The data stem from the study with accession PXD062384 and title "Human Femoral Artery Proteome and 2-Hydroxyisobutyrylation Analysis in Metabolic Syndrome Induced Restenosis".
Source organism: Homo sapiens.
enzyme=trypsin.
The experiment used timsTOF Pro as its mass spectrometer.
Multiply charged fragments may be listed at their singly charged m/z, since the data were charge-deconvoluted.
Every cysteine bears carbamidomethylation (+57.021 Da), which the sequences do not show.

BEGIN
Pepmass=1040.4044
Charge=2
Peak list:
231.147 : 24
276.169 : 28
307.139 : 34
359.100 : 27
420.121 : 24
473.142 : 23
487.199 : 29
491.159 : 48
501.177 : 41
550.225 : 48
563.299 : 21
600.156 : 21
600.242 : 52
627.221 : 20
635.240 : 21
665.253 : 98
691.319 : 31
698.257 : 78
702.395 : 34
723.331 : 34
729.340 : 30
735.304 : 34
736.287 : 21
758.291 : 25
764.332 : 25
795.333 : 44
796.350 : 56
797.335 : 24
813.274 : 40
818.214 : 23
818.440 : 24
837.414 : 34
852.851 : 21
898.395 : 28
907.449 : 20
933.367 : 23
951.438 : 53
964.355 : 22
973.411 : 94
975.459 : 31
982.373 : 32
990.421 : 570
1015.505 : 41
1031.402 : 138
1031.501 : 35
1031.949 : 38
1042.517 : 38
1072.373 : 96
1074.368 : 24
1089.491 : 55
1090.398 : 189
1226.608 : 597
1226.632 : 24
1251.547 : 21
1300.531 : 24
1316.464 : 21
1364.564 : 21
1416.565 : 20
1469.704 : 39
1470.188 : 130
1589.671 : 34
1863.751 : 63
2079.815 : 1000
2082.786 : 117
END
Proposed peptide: ESCNPQDCVPEVDENCK (99%)
Modified residues: only the fixed ones | Formula: C80H126N24O35S3 | Theoretical neutral mass: 2078.7980 Da | Error: -1.8 ppm | Species: Homo sapiens | Order taken from the database: E1-S2, C3-N4, P5-Q6, D7-C8, P10-E11, E14-N15, C16-K17
Peak labels:
307.139: y2
359.100: b3-H2O
473.142: b4-H2O
487.199: y8-NH3 2+
491.159: b4
501.177: internal-PQDC
550.225: y4
600.242: internal-PQDCV
665.253: y5
698.257: b6-H2O
764.332: y6
795.333: y13 2+
813.274: b7-H2O
973.411: y8-NH3
990.421: y8
1031.402: precursor-H2O 2+
1072.373: b9-H2O
1089.491: y9
1090.398: b9
1316.464: b11
1364.564: y11
1589.671: y13
1863.751: y15
2079.815: precursor